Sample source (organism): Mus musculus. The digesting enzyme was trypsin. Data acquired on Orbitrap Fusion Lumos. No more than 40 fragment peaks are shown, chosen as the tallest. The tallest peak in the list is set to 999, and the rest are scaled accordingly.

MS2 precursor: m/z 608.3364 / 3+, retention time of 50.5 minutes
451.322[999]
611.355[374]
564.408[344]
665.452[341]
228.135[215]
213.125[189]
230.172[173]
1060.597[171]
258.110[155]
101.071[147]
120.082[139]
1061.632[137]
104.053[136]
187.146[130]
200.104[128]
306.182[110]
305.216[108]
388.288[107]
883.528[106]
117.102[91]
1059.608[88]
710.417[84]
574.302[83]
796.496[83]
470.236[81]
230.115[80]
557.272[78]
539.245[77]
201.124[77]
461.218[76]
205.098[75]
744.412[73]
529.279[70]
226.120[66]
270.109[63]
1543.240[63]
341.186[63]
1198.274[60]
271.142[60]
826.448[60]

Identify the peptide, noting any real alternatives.
[Acetyl]-AVQESAAQLSMTLK[TMTpro] (confidence 0.99)

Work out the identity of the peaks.
101.07: imm. Q, 104.05: imm. M, 200.10: int. AQ, 201.12: int. LS, 213.13: b2, 228.14: int. VQ, 230.12: int. SAA, 258.11: int. QE, 271.14: int. AAQ, 305.22: tag ion, 341.19: b3, 451.32: y1, 539.25: b5-H2O, 564.41: y2, 665.45: y3, 796.50: y4, 883.53: y5

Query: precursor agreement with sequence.
+2.3 ppm, based on a calculated m/z of 608.3350.

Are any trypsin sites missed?
No site was missed.

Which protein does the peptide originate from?
E3 ubiquitin-protein transferase MAEA (Maea, Q4VC33), residues 2 to 15.